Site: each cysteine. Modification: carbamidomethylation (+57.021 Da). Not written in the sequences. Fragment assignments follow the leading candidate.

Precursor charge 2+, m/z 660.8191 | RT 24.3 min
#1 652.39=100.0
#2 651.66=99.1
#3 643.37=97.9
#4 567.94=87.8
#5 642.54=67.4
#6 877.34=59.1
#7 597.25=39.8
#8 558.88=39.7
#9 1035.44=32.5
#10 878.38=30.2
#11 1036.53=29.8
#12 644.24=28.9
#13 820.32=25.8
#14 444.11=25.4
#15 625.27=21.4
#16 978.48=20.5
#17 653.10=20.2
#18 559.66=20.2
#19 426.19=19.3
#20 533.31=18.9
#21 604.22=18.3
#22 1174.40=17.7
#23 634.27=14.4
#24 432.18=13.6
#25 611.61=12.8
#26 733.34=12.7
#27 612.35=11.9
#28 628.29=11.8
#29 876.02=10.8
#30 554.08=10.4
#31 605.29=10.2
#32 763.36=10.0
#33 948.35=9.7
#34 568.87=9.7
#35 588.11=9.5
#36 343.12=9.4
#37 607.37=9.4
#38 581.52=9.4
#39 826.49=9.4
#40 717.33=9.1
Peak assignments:
mz,ion
432.18,y4
533.31,y5 +T
604.22,y6 +A
733.34,y7 +E
820.32,y8 +S
877.34,y9 +G
978.48,y10 +T
1035.44,y11 +G
567.94,y12(2+) +V
625.27,y13(2+) +D
343.12,b4
444.11,b5 +T
588.11,b7 +GS
717.33,b8 +E
1174.40,b13
558.88,y12-18(2+)
426.19,b5-18
651.66,precursor-18(2+)
878.38,y9 iso1
Suggested sequence: ADVGTGSEATDAVK
Estimated confidence: almost certain, 99%
PTMs: none | Theoretical neutral mass: 1319.6205 Da | Mass error: +2.4 ppm | Matched intensity: 51% | Bonds covered: 11 of 13 | Neutral mass: 1319.624 Da | Order not shown by the fragments: D11-V13

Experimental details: Protein cleavage by trypsin. Acquired with CID fragmentation. Low-resolution MS/MS; allow 0.5 m/z on fragment masses.